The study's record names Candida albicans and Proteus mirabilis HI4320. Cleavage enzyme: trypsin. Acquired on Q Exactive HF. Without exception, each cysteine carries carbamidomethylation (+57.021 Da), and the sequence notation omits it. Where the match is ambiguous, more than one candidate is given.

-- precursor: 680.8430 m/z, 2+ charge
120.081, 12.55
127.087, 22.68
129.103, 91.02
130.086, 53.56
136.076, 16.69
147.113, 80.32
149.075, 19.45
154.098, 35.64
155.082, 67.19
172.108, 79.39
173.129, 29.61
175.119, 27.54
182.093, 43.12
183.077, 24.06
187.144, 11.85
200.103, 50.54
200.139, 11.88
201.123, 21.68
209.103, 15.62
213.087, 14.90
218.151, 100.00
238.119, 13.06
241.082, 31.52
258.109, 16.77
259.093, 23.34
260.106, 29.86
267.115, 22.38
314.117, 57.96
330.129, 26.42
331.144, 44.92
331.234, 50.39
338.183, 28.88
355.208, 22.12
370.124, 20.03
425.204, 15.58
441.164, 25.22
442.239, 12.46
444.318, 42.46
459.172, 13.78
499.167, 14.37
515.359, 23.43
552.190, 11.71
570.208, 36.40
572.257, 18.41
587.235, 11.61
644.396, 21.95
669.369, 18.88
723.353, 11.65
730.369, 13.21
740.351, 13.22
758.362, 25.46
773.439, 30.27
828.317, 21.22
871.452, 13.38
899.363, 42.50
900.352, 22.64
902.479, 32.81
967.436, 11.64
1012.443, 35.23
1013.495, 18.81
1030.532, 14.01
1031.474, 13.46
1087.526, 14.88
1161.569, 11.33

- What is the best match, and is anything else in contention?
  1) QAMQEEEALLAK (prob. 99%)

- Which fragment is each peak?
  147.11 y1
218.15 y2
331.23 y3
444.32 y4
515.36 y5
644.40 y6
773.44 y7
902.48 y8
1030.53 y9
1161.57 y10
200.10 b2
331.14 b3
129.10 y1-H2O
130.09 y1-NH3
200.14 y2-H2O
201.12 y2-NH3
182.09 b2-H2O
183.08 b2-NH3
314.12 b3-NH3
828.32 b7-H2O
899.36 b8-H2O
900.35 b8-NH3
1012.44 b9-H2O
172.11 a2
241.08 internal EE-H2O
258.11 internal QE
259.09 internal EE
260.11 internal MQ
330.13 internal EEA
459.17 internal EEEA

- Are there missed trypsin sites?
  Missed cleavages: none.